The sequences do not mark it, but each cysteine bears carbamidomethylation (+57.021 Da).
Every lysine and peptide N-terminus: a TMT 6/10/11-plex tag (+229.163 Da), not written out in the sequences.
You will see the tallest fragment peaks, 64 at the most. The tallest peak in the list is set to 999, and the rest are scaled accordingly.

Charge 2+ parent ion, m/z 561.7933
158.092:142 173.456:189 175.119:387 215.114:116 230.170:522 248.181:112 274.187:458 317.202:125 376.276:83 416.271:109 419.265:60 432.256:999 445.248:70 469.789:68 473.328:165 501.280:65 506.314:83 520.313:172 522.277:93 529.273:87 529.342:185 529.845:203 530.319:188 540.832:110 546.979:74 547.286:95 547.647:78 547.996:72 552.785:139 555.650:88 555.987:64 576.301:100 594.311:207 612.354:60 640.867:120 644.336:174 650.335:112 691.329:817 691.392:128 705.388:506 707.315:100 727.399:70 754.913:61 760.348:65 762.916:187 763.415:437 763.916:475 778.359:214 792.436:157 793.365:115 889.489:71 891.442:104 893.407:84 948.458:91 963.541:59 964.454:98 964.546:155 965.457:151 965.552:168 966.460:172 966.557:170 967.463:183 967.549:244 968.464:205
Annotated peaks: y4 at 432.256, b4 at 691.329, cleaved tag at 230.170, y1 at 175.119, b5 at 778.359, y1-NH3 at 158.092, parent-H2O^2+ at 552.785, b1 at 317.202, y2-NH3 at 215.114, b2 at 416.271, b6 at 891.442, b3 at 576.301, y6 at 707.315, y5 at 547.286, b7 at 948.458, y5-H2O at 529.273, b5-H2O at 760.348
Plausible peptides:
1) SVCDSLGR - 0.99
Mods: only the fixed ones | Calculated monoisotopic mass: 1121.5702 Da | Precursor error: +1.6 ppm | Share of listed intensity explained: 37% | Bonds covered: 7 of 7 | Neutral mass: 1121.572 Da

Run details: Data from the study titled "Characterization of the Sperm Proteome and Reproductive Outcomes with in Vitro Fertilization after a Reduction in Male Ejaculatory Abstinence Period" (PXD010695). Sample species: Homo sapiens. The study asks why semen from a short ejaculatory abstinence gives better sperm quality and IVF outcomes. Normal men gave a semen sample after 3–7 days of abstinence and a second one after 1–3 hours, and sperm proteomes and protein lysine modifications were compared between the two abstinence periods. The sample: material: sperm from semen; clinical group: normal. Protease for the digest: trypsin. Mass spectrometer Orbitrap Fusion, fragmentation HCD.